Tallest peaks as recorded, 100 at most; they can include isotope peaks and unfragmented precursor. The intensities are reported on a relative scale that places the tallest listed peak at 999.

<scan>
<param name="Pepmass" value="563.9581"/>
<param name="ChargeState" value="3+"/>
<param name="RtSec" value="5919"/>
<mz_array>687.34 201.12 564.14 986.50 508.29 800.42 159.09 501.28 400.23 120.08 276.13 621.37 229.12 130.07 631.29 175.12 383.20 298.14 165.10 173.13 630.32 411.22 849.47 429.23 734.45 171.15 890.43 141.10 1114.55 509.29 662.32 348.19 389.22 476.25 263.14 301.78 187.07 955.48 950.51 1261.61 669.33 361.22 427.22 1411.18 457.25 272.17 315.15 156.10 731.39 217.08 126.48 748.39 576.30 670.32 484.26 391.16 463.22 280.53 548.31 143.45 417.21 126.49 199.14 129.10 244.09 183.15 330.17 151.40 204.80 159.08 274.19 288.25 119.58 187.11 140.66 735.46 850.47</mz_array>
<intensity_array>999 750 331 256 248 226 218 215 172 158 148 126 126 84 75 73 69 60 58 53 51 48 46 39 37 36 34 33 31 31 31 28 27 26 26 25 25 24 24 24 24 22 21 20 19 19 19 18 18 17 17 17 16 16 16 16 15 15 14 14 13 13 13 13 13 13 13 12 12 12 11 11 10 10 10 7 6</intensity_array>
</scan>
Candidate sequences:
  DISLFQWLGETPQR, very high
Mods: none | Mass error: +0.1 ppm | Intensity explained: 70% | Source protein: Cupin type-1 domain-containing protein (SMACR_01555, A0A8S9A0E5) | Neutral mass: 1688.852 Da | Residues whose order the peaks leave open: D1-I2, S3-L4, P12-Q13
Explained peaks:
m/z 120.08: immonium F
m/z 159.08: internal GE-CO
m/z 159.09: immonium W
m/z 175.12: y1
m/z 187.07: internal GE
m/z 201.12: a2
m/z 229.12: b2
m/z 276.13: internal FQ
m/z 298.14: b3-H2O
m/z 315.15: internal QW
m/z 348.19: internal SLF
m/z 383.20: y3-NH3
m/z 389.22: internal LFQ
m/z 400.23: y3
m/z 411.22: b4-H2O
m/z 429.23: b4
m/z 476.25: internal SLFQ
m/z 484.26: y4-NH3
m/z 501.28: y4
m/z 576.30: b5
m/z 630.32: y5
m/z 669.33: y6-H2O
m/z 670.32: y6-NH3
m/z 687.34: y6
m/z 731.39: y12^2
m/z 800.42: y7
m/z 890.43: b7
m/z 986.50: y8
m/z 1114.55: y9
m/z 1261.61: y10

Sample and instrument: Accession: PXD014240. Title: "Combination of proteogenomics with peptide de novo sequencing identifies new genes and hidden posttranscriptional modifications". The sample is from Sordaria macrospora. Recorded for this sample: strain: R19027 (wild type); genotype: wild type; genome: PRJNA391581; material: mycelium; time: 7 days; medium: BMM liquid medium; method: trypsin digestion, pH 8. The digestion used trypsin.